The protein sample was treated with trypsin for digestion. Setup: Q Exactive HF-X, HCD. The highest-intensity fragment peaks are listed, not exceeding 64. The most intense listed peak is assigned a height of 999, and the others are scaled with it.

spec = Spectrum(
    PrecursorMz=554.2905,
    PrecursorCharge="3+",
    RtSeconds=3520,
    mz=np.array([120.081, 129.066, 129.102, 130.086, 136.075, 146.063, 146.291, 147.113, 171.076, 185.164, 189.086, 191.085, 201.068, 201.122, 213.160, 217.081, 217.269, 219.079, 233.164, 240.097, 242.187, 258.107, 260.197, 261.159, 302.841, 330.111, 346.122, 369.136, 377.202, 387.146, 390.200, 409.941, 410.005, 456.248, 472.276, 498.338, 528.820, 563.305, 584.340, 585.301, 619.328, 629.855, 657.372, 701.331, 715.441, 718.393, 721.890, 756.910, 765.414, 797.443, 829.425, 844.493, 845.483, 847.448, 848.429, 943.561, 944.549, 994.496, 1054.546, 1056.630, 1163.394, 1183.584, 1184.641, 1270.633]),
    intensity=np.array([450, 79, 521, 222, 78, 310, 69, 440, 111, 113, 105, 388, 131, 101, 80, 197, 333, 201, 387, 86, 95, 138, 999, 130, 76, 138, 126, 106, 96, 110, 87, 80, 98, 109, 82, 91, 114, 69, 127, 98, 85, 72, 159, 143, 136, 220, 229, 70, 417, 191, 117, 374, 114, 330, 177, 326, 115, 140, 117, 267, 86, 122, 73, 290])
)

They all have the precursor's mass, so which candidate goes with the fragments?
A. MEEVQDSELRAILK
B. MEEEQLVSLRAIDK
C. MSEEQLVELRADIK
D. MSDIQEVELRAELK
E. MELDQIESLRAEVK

Candidate C. Tally of matched b and y ions: 4 for A, 3 for B, 13 for C, 6 for D and 3 for E.

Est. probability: 99%
Assignments: 129.102 = y1-H2O | 130.086 = y1-NH3 | 147.113 = y1 | 185.164 = int. LV-CO | 189.086 = int. SE-CO | 191.085 = a2 | 201.068 = b2-H2O | 213.160 = int. LV | 217.081 = int. SE | 219.079 = b2 | 240.097 = int. EQ-H2O | 242.187 = y2-H2O | 258.107 = int. EQ | 260.197 = y2 | 330.111 = b3-H2O | 346.122 = int. SEE | 387.146 = int. EEQ | 472.276 = y8++ | 528.820 = y9++ | 584.340 = y5-H2O | 657.372 = y11++ | 701.331 = b12++ | 715.441 = y6 | 721.890 = y12++ | 756.910 = y13-NH3++ | 765.414 = y13++ | 844.493 = y7 | 943.561 = y8 | 1056.630 = y9